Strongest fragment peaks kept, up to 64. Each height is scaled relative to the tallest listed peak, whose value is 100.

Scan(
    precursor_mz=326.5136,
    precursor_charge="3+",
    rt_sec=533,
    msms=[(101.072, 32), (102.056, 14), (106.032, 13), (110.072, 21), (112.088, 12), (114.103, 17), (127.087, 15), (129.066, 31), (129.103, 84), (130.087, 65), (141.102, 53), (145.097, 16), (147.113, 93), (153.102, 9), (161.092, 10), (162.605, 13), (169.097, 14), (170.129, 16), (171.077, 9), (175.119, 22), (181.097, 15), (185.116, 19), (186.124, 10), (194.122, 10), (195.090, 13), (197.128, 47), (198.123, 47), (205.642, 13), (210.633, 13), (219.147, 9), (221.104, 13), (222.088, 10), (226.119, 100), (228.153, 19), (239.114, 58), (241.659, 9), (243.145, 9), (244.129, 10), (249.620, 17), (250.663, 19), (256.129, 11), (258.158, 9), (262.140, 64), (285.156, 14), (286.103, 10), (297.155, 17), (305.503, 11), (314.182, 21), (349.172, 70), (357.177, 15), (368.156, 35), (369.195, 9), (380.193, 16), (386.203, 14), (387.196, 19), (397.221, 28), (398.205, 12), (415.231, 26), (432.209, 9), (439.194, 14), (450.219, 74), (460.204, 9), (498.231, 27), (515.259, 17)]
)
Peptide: [Carbamidomethyl]-GKATLTSDK
Match confidence: 65%
Other possibilities: GK[Carbamidomethyl]ATLTSDK (prob. 10%); anything else (prob. 25%)
Precursor neutral mass: 976.519 Da
Peak assignments for the first candidate:
  226.119 b(2)-NH3
  147.113 y(1)
  129.103 y(1)-H2O
  450.219 y(4)
  349.172 y(3)
  130.087 y(1)-NH3
  262.140 y(2)
  397.221 b(4)-H2O
  415.231 b(4)
  314.182 b(3)
  297.155 b(3)-NH3
  398.205 b(4)-NH3
  244.129 y(2)-H2O
  243.145 b(2)
  432.209 y(4)-H2O

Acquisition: For digestion, trypsin was used. Acquisition details: instrument Q Exactive HF, fragmentation HCD.